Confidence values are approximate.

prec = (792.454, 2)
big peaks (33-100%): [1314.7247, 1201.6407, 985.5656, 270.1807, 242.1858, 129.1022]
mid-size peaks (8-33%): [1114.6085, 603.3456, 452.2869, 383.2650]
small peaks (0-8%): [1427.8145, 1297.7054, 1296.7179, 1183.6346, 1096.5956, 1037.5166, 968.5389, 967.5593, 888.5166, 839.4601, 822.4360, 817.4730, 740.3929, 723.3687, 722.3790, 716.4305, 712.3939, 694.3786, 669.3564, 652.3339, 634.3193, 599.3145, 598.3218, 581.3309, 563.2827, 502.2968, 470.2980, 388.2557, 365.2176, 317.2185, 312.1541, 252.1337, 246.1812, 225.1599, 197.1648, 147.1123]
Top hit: [Carbamidomethyl]-VILSEPATITNAAVK, moderate, 75%; other, very low, 25%
Measured neutral mass: 1582.893 Da
Identified fragments: y1+ 147.11, y2+ 246.18, y3+ 317.22, y4+ 388.26, y5+ 502.30, y6+ 603.35, y7+ 716.43, y8+ 817.47, y9+ 888.52, y10+ 985.57, y11+ 1114.61, y12+ 1201.64, y13+ 1314.72, y14+ 1427.81, b2+ 270.18, b3+ 383.27, b4+ 470.30, y10-H2O+ 967.56, y10-NH3+ 968.54, y11-H2O+ 1096.60, y12-H2O+ 1183.63, y13-H2O+ 1296.72, y13-NH3+ 1297.71, b4-H2O+ 452.29, b5-H2O+ 581.33, a1+ 129.10, a2+ 242.19, internal PATITN 598.32

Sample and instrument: Sampled organism(s): Flavobacterium johnsoniae. Protease for the digest: trypsin. Acquisition was done on Q Exactive Plus. Fragment peaks have been charge-reduced to 1+ wherever their charge could be determined.